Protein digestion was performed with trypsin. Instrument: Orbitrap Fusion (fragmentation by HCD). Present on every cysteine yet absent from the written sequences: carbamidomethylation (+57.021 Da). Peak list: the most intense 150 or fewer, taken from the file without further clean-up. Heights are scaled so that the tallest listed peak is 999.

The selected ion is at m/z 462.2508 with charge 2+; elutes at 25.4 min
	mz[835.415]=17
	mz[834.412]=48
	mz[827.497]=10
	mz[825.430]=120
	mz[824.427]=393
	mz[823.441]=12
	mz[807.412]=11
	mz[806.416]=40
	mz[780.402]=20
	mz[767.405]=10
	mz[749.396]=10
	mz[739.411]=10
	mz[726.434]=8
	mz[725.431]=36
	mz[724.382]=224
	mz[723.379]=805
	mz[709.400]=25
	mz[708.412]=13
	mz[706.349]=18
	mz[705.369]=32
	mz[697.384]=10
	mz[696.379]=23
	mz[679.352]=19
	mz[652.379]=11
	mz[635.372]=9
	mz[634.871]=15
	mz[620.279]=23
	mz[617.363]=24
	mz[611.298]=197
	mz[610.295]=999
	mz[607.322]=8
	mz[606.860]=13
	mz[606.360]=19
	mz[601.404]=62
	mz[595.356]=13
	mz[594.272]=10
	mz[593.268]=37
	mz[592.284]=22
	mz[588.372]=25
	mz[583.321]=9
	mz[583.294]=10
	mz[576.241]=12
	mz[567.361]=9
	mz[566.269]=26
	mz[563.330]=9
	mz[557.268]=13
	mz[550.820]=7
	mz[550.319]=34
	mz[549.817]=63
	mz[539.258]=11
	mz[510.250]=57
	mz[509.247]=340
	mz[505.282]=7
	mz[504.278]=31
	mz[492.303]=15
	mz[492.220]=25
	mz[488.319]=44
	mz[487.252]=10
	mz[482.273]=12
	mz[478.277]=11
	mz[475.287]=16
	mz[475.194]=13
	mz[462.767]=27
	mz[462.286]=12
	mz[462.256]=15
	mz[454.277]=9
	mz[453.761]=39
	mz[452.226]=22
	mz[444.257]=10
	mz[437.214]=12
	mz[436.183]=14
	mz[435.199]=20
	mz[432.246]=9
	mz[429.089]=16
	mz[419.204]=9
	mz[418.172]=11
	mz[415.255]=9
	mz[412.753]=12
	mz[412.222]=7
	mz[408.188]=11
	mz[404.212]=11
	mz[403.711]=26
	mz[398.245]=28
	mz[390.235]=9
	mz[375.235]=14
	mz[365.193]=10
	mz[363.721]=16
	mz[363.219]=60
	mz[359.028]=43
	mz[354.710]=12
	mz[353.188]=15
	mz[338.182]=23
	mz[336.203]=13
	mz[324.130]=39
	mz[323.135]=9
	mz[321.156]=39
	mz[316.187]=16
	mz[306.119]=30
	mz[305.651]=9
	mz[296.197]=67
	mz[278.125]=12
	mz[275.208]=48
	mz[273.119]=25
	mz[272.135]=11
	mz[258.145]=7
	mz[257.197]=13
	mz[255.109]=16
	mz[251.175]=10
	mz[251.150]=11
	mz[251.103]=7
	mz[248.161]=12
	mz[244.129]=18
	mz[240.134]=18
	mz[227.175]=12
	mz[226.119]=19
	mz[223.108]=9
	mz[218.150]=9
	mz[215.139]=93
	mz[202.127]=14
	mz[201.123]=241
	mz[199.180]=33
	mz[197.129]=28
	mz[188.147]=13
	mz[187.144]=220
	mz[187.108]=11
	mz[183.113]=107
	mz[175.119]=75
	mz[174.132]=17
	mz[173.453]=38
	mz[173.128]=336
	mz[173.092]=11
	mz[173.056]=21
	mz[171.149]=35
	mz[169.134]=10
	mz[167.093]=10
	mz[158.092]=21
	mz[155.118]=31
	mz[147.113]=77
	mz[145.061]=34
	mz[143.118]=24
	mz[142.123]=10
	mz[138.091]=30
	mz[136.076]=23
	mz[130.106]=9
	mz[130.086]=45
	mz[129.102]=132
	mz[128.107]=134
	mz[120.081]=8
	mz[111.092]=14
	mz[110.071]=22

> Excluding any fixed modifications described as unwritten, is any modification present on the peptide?
No.

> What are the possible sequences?
VTITGNYR
Match confidence: 99%

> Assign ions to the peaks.
175.12 = y1; 338.18 = y2; 452.23 = y3; 509.25 = y4; 610.30 = y5; 305.65 = y5++; 723.38 = y6; 824.43 = y7; 201.12 = b2; 415.26 = b4; 158.09 = y1-NH3; 321.16 = y2-NH3; 435.20 = y3-NH3; 492.22 = y4-NH3; 592.28 = y5-H2O; 593.27 = y5-NH3; 705.37 = y6-H2O; 706.35 = y6-NH3; 353.19 = y6-H2O++; 806.42 = y7-H2O; 403.71 = y7-H2O++; 183.11 = b2-H2O; 296.20 = b3-H2O; 173.13 = a2; 187.14 = int TI-CO; 197.13 = int TI-H2O; 215.14 = int TI; 255.11 = int TGN-H2O; 273.12 = int TGN; 316.19 = int TIT; 436.18 = int TGNY; 136.08 = Imm-Y; 174.13 = a2 13C; 188.15 = int TI-CO 13C; 202.13 = b2 13C; 404.21 = y7-H2O++ 13C; 510.25 = y4 13C; 594.27 = y5-NH3 13C; 611.30 = y5 13C; 724.38 = y6 13C; 825.43 = y7 13C